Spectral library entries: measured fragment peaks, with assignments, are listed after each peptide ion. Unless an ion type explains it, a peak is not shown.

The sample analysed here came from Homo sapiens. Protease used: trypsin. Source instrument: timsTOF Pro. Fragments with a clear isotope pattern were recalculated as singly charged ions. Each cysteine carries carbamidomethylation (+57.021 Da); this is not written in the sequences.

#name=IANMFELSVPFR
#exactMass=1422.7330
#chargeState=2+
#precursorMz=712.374
mass,abundance,label
299.168,15.25,b3
402.221,8.86,y3-17
419.237,49.12,y3
430.215,10.35,b4
501.283,11.22,y4-17
518.307,19.02,y4
522.203,7.40,NMFE internal
560.257,8.70,b5-17
577.282,5.17,b5
605.341,60.84,y5
706.332,9.70,b6
718.425,53.52,y6
819.401,14.00,b7
829.458,5.79,y7-18
847.470,100.00,y7
888.438,6.63,b8-18
994.542,86.87,y8
1222.598,9.39,y10-17
1239.615,18.07,y10
1423.739,7.62,parent
//
Match probability: 99%

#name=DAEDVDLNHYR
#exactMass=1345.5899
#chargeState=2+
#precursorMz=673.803
mass,abundance,label
316.111,7.81,b3
338.177,5.29,y2
431.140,24.24,b4
458.730,4.40,y7^2
475.240,5.44,y3
571.767,11.00,y9-18^2
589.287,15.67,y4
665.302,6.72,parent-17^2
702.371,28.96,y5
817.397,51.07,y6
916.470,17.00,y7
1031.495,35.35,y8
1160.519,7.90,y9
1346.599,100.00,parent
//
Match probability: 99%

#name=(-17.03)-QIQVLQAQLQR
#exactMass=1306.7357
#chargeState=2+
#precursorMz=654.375
mass,abundance,label
353.179,71.81,b3
544.320,26.90,y4
615.357,70.38,y5
743.419,100.00,y6
856.501,70.74,y7
955.570,33.27,y8
//
Match probability: 99%